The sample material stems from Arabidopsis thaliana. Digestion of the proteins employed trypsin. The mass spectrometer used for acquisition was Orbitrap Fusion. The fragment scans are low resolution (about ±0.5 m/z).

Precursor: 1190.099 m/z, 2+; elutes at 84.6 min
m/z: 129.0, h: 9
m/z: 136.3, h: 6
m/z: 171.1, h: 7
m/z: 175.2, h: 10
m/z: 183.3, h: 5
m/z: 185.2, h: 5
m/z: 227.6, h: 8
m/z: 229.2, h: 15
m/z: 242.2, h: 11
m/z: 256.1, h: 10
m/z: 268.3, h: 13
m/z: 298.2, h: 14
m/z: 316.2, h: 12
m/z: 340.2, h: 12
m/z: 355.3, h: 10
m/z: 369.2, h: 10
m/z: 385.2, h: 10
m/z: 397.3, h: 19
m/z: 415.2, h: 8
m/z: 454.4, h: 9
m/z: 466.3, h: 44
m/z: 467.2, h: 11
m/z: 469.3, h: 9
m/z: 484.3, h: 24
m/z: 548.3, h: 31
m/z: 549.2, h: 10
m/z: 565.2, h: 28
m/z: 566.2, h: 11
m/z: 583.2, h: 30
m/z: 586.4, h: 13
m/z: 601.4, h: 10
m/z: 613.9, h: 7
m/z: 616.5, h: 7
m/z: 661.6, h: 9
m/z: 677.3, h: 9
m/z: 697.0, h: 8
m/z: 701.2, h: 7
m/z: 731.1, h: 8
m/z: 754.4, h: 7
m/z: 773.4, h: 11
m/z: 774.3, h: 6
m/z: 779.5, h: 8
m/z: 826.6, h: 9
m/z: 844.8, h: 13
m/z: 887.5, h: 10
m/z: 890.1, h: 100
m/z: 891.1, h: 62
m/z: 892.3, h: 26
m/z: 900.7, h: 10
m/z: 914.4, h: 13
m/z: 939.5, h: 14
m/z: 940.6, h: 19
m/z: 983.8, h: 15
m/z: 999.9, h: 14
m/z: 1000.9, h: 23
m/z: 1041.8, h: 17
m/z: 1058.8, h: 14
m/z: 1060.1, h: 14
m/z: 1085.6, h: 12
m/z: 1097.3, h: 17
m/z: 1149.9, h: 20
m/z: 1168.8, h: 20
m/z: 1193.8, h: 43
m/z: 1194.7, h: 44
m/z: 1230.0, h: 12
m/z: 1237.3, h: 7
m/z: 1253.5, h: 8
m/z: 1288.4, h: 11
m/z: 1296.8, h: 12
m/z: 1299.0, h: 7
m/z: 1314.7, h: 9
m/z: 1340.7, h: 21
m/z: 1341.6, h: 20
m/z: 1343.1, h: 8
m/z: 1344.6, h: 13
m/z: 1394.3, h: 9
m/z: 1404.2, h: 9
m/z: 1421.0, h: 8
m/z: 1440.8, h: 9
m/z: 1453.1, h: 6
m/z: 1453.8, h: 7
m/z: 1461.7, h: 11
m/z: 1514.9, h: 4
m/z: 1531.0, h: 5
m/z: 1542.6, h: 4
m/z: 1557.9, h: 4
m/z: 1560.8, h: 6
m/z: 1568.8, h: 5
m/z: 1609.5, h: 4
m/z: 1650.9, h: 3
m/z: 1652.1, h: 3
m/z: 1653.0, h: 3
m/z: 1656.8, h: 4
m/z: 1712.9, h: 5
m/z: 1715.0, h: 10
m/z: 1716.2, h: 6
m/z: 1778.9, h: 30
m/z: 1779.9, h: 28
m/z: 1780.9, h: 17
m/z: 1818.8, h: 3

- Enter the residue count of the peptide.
  Number of residues: 21.

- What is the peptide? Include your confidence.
  1. VESVSVPLEVM[Oxidation]PSGQFEPLYR	confident

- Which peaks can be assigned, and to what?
  890.1 -> y15++, 1193.8 -> y10, 548.3 -> y4, 583.2 -> b6-H2O, 1778.9 -> y15, 1779.9 -> y15 13C, 484.3 -> b5-H2O, 1340.7 -> y11, 1341.6 -> y11 13C, 397.3 -> b4-H2O, 940.6 -> b9, 229.2 -> b2, 939.5 -> y16++, 298.2 -> b3-H2O, 316.2 -> b3, 175.2 -> y1, 549.2 -> y4 13C, 601.4 -> b6, 677.3 -> y5, 415.2 -> b4, 136.3 -> immonium Y, 1568.8 -> y13

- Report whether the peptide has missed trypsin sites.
  Count: 0.

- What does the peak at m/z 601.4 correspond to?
  That's b6 at m/z 601.4, in other words the first 6 residues (VESVSV), charge 1+.